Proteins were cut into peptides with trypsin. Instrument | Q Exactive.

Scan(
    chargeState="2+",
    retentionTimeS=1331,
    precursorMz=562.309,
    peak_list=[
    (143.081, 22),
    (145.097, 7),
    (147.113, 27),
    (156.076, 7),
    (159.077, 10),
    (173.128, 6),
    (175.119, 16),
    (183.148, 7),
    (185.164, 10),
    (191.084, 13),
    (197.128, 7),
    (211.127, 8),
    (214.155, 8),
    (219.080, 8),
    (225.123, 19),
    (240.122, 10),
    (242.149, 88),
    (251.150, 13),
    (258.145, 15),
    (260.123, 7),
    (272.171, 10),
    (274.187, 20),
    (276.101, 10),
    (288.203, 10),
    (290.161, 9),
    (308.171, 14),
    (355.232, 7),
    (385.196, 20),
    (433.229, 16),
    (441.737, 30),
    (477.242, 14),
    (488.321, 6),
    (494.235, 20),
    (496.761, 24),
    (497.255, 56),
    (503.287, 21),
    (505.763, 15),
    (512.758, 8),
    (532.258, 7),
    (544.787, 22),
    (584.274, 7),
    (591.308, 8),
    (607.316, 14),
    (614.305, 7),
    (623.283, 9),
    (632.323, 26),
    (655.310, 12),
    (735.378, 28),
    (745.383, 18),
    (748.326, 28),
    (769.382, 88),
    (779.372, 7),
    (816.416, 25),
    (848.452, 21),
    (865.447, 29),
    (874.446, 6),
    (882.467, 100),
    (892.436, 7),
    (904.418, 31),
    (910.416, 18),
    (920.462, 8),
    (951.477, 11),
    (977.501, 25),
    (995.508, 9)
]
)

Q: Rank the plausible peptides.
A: LQIHENLEK - near certain, 99%

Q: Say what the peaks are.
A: y1 = 147.11, y4 = 503.29, y5 = 632.32, y6 = 769.38, y6++ = 385.20, y7 = 882.47, y7++ = 441.74, y8++ = 505.76, b2 = 242.15, b3 = 355.23, b6 = 735.38, b7 = 848.45, b8 = 977.50, y2-H2O = 258.15, y7-NH3 = 865.45, y8-H2O++ = 496.76, y8-NH3++ = 497.26, b2-NH3 = 225.12, a2 = 214.16, int(IH) = 251.15, int(IHEN) = 494.24

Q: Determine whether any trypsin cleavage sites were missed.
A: None were missed.

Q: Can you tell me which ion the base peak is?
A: The ion observed at m/z 882.467 is y7. It represents the last 7 residues (IHENLEK), charge 1+.

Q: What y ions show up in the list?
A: y1, y4, y5, y6, y7 and y8.

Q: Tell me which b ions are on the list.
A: b2, b3, b6, b7 and b8.